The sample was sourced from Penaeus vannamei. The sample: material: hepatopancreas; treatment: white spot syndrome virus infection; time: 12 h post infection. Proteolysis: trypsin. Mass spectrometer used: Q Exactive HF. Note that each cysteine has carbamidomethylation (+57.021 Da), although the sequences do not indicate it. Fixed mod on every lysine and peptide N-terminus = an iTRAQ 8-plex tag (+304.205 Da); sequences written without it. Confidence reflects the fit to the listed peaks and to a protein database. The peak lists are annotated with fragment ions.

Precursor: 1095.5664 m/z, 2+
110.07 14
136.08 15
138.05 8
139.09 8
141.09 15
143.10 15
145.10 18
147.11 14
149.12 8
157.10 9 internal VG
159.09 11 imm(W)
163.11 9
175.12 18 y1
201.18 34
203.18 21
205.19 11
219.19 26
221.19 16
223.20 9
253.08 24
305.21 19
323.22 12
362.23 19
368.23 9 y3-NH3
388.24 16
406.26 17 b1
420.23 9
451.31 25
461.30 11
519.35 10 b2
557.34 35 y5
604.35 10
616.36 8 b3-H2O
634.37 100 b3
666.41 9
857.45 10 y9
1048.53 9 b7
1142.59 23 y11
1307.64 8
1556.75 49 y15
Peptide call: TLDPAMDWVGGADTAPLR
Est. probability: 0.90
Molecular formula: C89[13C]7H152N25[15N]O30S; Calculated monoisotopic mass: 2189.1094 Da; Backbone bonds with an ion: 7 of 17; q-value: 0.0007; Source protein: Fibronectin type-III domain-containing protein (C7M84_009145, A0A3R7PHX2); Protein positions: 1009-1026; Protein's organism: Penaeus vannamei; Residues the ladder does not order: P4-D7, W8-V9, G10-D13, T14-L17